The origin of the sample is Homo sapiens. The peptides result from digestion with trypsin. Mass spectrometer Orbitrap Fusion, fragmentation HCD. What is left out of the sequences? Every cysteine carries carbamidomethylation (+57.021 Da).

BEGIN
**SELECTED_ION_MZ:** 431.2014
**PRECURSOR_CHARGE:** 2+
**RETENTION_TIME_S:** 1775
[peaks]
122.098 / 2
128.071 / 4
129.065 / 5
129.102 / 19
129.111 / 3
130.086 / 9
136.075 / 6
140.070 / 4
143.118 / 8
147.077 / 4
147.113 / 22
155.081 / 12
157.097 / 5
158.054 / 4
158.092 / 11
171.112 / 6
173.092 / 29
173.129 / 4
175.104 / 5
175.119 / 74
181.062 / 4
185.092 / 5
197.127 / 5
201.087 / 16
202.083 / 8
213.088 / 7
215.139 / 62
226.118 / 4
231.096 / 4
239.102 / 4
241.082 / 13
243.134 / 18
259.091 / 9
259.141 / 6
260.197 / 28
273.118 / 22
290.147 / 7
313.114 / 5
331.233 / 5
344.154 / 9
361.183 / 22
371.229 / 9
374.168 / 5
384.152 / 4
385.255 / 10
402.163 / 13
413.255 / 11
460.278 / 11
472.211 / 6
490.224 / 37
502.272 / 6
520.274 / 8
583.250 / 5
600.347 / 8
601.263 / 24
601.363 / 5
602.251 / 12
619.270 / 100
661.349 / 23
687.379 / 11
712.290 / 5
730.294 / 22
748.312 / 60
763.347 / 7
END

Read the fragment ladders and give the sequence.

With a charge of 2+, the precursor at m/z 431.2014 amounts to 860.388 Da as a neutral molecule.

y series, reading in from the C-terminus, initial value water plus a proton (19.018):
y1 175.119: +156.101 = R
y2 290.147: +115.028 = D
y3 361.183: +71.036 = A
y4 490.224: +129.041 = E
y5 619.270: +129.046 = E
y6 748.312: +129.042 = E
Gap from the last y ion to MH+: 113.08 = L/I

Peptide matched to the spectrum: LEEEADR, computed mass 860.388 Da. The masses do not tell L from I, so that choice is not read from the ladders.

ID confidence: high, 99%
Peak identities: 619.270 -> y_5 | 175.119 -> y_1 | 215.139 -> a_2 | 748.312 -> y_6 | 490.224 -> y_4 | 173.092 -> int EA-CO | 601.263 -> y_5-H2O | 273.118 -> y_2-NH3 | 361.183 -> y_3 | 730.294 -> y_6-H2O | 243.134 -> b_2 | 201.087 -> int EA | 241.082 -> int EE-H2O | 158.092 -> y_1-NH3 | 344.154 -> y_3-NH3 | 259.091 -> int EE | 290.147 -> y_2 | 472.211 -> y_4-H2O | 231.096 -> int EE-CO